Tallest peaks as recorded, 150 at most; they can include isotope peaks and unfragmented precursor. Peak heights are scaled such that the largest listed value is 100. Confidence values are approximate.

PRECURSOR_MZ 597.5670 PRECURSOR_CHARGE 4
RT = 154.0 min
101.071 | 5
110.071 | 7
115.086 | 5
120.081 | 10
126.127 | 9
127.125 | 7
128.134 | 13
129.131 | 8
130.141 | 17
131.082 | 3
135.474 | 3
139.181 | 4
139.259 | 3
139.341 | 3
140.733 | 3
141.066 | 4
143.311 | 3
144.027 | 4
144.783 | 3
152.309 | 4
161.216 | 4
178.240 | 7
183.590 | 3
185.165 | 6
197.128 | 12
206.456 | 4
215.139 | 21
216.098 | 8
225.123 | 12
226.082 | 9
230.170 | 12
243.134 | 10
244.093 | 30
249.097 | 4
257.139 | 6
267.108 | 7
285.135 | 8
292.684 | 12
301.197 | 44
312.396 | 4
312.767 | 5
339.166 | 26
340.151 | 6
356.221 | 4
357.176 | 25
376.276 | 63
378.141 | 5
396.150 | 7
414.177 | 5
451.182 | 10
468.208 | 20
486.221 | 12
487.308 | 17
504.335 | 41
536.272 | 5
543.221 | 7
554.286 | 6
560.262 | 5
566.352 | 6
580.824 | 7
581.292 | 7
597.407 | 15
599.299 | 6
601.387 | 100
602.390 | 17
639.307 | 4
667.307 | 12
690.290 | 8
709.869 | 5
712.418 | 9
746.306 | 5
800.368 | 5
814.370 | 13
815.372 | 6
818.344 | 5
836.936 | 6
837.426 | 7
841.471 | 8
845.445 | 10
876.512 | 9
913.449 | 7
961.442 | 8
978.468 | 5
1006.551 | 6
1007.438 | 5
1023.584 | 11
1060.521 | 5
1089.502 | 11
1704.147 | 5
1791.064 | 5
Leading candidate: ELNELVSAIEEHFFQPQK(+229.16) (prob. 99%)
Elemental formula: C106[13C]4H168N25[15N]O33
Monoisotopic mass: 2386.2372 Da
Precursor mass error: +0.7 ppm
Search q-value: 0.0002
Organism: Felis catus
Observed mass: 2386.239 Da
Order not shown by the fragments: E1-L2, S7-I9, F14-Q15
Fragment matches:
imm Q: 101.071
imm H: 110.071
imm F: 120.081
tag reporter: 126.127
tag reporter: 127.125
tag reporter: 128.134
tag reporter: 129.131
tag reporter: 130.141
a2+: 215.139
int(NE-CO): 216.098
b2-H2O+: 225.123
int(NE-H2O): 226.082
tag ion: 230.170
b2+: 243.134
int(NE): 244.093
int(EH-H2O): 249.097
int(HF-CO): 257.139
int(EH): 267.108
int(HF): 285.135
y3-NH3++: 292.684
y3++: 301.197
b3-H2O+: 339.166
b3-NH3+: 340.151
b3+: 357.176
y1+: 376.276
int(EEH-H2O): 378.141
int(EEH): 396.150
int(EHF): 414.177
b4-H2O+: 468.208
b4+: 486.221
y2-NH3+: 487.308
y2+: 504.335
int(EEHF): 543.221
int(HFFQ): 560.262
y7++: 580.824
b5-H2O+: 581.292
b5+: 599.299
y3+: 601.387
y3+ iso1: 602.390
y9++: 709.869
y4-NH3+: 712.418
y12-NH3++: 836.936
y12++: 845.445
y5+: 876.512
y6-NH3+: 1006.551
y6+: 1023.584

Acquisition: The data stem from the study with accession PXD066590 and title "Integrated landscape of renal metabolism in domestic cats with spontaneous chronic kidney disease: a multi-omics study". This one is from Felis catus. Recorded for this sample: material: kidney medulla. Peptides were produced with trypsin as the protease. Source instrument: Orbitrap Fusion Lumos.